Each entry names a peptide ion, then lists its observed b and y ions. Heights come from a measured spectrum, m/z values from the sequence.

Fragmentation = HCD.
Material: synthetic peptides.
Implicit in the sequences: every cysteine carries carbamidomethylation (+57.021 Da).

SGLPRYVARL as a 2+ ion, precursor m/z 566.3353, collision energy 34
132.10=25.81 <y1>
145.06=16.74 <b2>
258.14=33.59 <b3>
288.20=7.21 <y2>
337.68=3.74 <b6^2>
359.24=10.10 <y3>
437.77=48.05 <y7^2>
458.31=21.98 <y4>
494.31=8.72 <y8^2>
500.79=100.00 <b9^2>
511.30=18.90 <b5>
522.82=5.55 <y9^2>
621.37=69.73 <y5>
674.36=16.61 <b6>
773.43=44.26 <b7>
844.47=78.71 <b8>
874.53=8.03 <y7>

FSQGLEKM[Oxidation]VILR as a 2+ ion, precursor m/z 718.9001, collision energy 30
175.12=72.41 <y1>
235.11=25.49 <b2>
288.20=36.25 <y2>
363.17=13.17 <b3>
401.29=39.82 <y3>
420.19=12.04 <b4>
500.36=16.77 <y4>
533.27=13.84 <b5>
537.82=43.38 <y9^2>
601.85=84.81 <y10^2>
645.37=87.30 <y11^2>
662.31=34.42 <b6>
775.49=49.32 <y6>
904.53=100.00 <y7>
1017.61=14.89 <y8>
1074.63=78.91 <y9>
1149.60=10.13 <b10>

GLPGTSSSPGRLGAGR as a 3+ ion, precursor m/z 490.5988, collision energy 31
171.11=2.75 <b2>
175.12=1.38 <y1>
232.14=0.29 <y2>
303.18=0.29 <y3>
325.19=0.23 <b4>
343.71=0.30 <y7^2>
360.20=1.35 <y4>
392.23=4.97 <y8^2>
426.23=0.28 <b5>
435.75=5.43 <y9^2>
473.28=1.77 <y5>
479.26=13.33 <y10^2>
522.78=26.39 <y11^2>
555.80=0.46 <b12^2>
573.30=39.18 <y12^2>
584.31=0.89 <b13^2>
600.30=0.24 <b7>
601.82=100.00 <y13^2>
650.34=55.66 <y14^2>
783.46=0.25 <y8>

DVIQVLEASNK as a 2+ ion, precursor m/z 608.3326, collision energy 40
147.11=39.28 <y1>
215.10=100.00 <b2>
261.16=40.99 <y2>
328.19=30.13 <b3>
348.19=45.68 <y3>
419.22=52.83 <y4>
456.25=11.75 <b4>
548.27=43.55 <y5>
555.31=7.74 <b5>
661.35=93.07 <y6>
760.42=88.53 <y7>
888.48=57.86 <y8>
1001.56=23.49 <y9>
1100.63=10.08 <y10>